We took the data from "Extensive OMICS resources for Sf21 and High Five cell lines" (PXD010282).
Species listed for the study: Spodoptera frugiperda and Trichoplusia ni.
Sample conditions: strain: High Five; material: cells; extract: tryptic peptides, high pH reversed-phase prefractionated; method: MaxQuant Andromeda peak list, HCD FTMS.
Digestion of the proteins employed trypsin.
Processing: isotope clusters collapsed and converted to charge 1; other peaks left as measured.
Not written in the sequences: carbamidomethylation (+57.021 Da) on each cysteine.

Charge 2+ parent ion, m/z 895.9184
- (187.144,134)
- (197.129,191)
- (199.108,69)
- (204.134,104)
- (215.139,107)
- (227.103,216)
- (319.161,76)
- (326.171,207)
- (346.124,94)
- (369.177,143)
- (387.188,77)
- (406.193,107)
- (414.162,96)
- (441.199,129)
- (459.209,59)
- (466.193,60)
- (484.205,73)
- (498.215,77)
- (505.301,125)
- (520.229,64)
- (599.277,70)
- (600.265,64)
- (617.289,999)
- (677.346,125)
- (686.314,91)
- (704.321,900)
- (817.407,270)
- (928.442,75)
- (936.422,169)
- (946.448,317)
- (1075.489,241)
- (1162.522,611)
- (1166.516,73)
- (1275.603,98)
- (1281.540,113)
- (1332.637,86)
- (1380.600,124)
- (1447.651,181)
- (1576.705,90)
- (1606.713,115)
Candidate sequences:
  LTEN[Deamidated]GLSEEISPNSDGK: 0.99
Elemental formula: C73H119N19O33
Matched intensity: 79%
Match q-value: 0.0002
From protein: V-type proton ATPase subunit S1 (LOC113505484, A0A7E5WTY8)
Taxon: Trichoplusia ni
Measured neutral mass: 1789.822 Da
Order not fixed by the main ion series: L1-T2, P12-N13, G16-K17
Annotated peaks: [(187.14, "a2"), (197.13, "b2-H2O"), (204.13, "y2"), (215.14, "b2"), (319.16, "y3"), (326.17, "b3-H2O"), (346.12, "internal TEN[Deamidated]"), (387.19, "internal GLSE"), (406.19, "y4"), (414.16, "internal PNSD"), (441.20, "b4-H2O"), (459.21, "b4"), (498.22, "b5-H2O"), (599.28, "y6-H2O"), (600.27, "y6-NH3"), (617.29, "y6"), (686.31, "y7-H2O"), (704.32, "y7"), (817.41, "y8"), (928.44, "y9-H2O"), (946.45, "y9"), (1075.49, "y10"), (1162.52, "y11"), (1275.60, "y12"), (1332.64, "y13"), (1447.65, "y14"), (1576.71, "y15")]